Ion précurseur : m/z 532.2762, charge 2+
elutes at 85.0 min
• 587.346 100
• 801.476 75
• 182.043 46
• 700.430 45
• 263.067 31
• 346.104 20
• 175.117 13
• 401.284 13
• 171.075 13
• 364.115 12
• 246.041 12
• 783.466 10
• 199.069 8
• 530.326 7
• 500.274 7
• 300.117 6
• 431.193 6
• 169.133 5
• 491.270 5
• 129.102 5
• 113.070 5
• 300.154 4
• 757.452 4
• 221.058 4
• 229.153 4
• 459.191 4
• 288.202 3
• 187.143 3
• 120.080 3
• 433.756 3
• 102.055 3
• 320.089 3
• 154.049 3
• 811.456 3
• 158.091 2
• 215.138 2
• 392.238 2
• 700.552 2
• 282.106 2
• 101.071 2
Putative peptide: DM[Oxidation]TIGELLR
Estimated probability: 99%
Precursor mass error: -0.1 ppm | Share of listed intensity explained: 74% | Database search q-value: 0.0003 | Observed mass: 1062.538 Da | Residues the ladder does not order: D1-M2
Peak identities:
175.117 → y1+
288.202 → y2+
401.284 → y3+
530.326 → y4+
587.346 → y5+
700.430 → y6+
801.476 → y7+
263.067 → b2+
364.115 → b3+
158.091 → y1-NH3+
783.466 → y7-H2O+
392.238 → y7-H2O++
199.069 → b2-CH4SO+
300.117 → b3-CH4SO+
346.104 → b3-H2O+
459.191 → b4-H2O+
500.274 → prec-CH4SO++
187.143 → internal TI-CO
215.138 → internal TI
300.154 → internal IGE
102.055 → E immonium

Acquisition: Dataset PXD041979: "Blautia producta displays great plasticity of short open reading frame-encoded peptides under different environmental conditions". Sample origin: Blautia producta ATCC 27340 = DSM 2950. Sample details: strain: DSM 2950; genome: CP039126; material: cells; time: exponential phase; medium: YCFA; extract: low-molecular-weight fraction, basic depletion (ACN/TEAB). Protein cleavage by trypsin. MS2 fragmentation method: HCD.